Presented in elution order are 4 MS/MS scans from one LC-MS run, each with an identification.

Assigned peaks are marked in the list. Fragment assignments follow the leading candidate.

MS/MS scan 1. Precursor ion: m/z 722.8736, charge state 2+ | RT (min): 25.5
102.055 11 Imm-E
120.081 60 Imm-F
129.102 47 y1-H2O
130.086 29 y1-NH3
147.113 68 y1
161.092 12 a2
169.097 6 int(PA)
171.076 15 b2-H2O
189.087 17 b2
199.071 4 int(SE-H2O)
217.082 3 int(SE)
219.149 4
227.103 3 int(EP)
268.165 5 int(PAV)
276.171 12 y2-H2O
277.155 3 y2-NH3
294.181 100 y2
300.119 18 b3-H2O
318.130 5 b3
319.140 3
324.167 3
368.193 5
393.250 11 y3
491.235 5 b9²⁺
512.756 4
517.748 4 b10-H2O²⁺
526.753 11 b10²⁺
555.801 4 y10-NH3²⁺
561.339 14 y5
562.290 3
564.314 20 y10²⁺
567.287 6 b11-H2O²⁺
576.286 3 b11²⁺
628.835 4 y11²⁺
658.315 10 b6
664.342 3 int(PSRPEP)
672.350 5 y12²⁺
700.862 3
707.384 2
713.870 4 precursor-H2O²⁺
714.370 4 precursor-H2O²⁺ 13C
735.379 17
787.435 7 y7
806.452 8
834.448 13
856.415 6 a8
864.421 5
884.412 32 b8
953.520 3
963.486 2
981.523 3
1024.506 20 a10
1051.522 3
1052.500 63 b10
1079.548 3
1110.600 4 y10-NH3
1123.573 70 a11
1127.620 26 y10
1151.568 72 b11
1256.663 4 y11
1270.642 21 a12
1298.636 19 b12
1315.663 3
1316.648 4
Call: TSEPSRPEPAVFK
Reliability: 99%
Elemental formula: C64H101N17O21
Share of listed intensity explained: 90%
Precursor neutral mass: 1443.733 Da

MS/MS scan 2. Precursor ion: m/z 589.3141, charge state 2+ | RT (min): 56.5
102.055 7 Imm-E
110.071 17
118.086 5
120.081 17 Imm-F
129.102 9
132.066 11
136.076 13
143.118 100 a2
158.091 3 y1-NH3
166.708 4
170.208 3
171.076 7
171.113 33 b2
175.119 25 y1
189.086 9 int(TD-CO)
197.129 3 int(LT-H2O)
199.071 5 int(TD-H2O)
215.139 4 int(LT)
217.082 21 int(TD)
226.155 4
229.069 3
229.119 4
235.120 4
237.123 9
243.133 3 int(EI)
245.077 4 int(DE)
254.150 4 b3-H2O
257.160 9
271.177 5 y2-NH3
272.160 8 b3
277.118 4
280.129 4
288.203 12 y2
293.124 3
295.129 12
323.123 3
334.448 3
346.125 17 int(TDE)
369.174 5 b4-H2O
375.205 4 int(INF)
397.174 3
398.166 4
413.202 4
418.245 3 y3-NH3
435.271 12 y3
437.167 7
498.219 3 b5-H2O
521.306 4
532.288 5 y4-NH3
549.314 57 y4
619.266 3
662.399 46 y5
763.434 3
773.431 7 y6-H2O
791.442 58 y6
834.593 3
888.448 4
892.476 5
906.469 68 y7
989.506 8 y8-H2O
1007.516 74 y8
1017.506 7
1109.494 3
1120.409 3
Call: GLTDEINFLR
Reliability: 99%
Elemental formula: C52H84N14O17
Share of listed intensity explained: 78%
Precursor neutral mass: 1176.614 Da

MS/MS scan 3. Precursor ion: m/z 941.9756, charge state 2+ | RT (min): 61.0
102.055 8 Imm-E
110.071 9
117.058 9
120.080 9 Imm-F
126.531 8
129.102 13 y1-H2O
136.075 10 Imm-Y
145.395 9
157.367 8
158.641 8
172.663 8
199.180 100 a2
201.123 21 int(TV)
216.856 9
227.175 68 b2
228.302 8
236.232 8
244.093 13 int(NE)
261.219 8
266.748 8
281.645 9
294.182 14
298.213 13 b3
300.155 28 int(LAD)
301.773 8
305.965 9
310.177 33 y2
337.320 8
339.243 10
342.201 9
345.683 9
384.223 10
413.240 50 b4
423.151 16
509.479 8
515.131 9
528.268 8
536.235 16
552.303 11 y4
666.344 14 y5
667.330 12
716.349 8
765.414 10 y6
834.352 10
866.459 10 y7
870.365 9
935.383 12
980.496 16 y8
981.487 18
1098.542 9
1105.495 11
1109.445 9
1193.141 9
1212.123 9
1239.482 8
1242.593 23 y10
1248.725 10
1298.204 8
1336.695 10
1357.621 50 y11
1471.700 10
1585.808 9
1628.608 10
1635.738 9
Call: LLADIN[+0.9840]DFNTVNEIYK
Reliability: 95%
Runners-up: LLADINDFN[+0.9840]TVNEIYK (prob. 5%)
Same sequence; the site is what is uncertain.
Elemental formula: C85H131N19O29
Share of listed intensity explained: 54%
Precursor neutral mass: 1881.937 Da

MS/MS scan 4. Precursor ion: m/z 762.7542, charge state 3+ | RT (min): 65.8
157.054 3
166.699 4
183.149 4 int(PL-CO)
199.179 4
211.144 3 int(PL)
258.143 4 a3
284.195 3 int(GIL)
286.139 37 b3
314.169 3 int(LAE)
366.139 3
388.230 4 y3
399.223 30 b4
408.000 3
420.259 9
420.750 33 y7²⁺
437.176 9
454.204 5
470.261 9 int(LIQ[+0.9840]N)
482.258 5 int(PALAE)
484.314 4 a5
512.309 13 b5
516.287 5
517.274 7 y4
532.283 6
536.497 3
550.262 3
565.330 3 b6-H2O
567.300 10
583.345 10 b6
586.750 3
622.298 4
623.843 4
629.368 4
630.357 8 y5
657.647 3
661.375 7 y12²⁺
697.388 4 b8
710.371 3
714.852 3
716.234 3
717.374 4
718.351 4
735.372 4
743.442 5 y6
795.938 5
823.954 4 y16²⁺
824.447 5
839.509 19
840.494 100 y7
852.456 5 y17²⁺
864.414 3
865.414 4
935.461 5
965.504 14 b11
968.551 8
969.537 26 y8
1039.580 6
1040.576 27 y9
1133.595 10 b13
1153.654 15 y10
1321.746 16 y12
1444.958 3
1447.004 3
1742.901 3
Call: DGILIAGGPGNPALAEPLIQ[+0.9840]NVR
Reliability: 95%
Elemental formula: C101H168N28O32
Share of listed intensity explained: 71%
Precursor neutral mass: 2285.241 Da

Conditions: Species sampled: Homo sapiens. Sample details: clinical group: histologically normal; time: adult; material: liver; extract: basic reversed-phase peptide fractionation; method: basic reversed-phase fractionation, LTQ Orbitrap Velos; fraction: 22. Ion dissociation was performed by HCD.